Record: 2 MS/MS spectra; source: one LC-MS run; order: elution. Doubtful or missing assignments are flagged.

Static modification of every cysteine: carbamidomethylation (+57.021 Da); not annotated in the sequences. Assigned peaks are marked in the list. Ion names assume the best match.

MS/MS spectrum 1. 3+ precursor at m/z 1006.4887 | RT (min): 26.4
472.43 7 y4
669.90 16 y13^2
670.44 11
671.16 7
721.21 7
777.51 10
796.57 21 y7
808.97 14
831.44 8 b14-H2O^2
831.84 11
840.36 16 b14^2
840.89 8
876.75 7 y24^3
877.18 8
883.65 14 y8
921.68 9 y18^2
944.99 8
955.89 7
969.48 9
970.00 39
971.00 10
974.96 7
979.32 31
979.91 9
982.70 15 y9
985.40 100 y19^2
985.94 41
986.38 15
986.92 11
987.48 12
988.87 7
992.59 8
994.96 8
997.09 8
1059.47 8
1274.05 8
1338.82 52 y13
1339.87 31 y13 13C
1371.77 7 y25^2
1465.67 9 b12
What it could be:
1) M[Oxidation]KDNEEREQSSDLTPSGDVSPVKPLSR (90%)

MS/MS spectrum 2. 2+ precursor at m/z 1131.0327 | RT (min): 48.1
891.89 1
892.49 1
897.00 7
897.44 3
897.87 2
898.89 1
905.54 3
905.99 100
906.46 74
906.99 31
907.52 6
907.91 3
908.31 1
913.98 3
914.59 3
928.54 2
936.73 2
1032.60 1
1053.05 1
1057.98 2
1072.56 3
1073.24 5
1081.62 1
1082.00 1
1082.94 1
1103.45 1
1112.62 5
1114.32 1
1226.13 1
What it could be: unassigned

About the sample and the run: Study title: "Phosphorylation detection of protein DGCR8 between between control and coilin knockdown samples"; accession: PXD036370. The biological material was derived from Homo sapiens. The study identifies and quantifies phosphorylated peptides of the protein DGCR8 in control cells and in cells with coilin knocked down. DGCR8 was isolated as a band on an SDS-PAGE gel, digested in the gel and analysed by LC-MS/MS. There is one run per condition. Recorded for this sample: material: DGCR8 protein gel band; genotype: coilin knockdown; extract: in-gel tryptic digest. Enzymatic digestion was performed using trypsin. Setup: Orbitrap Fusion, CID. The fragment scans are low resolution (about ±0.5 m/z).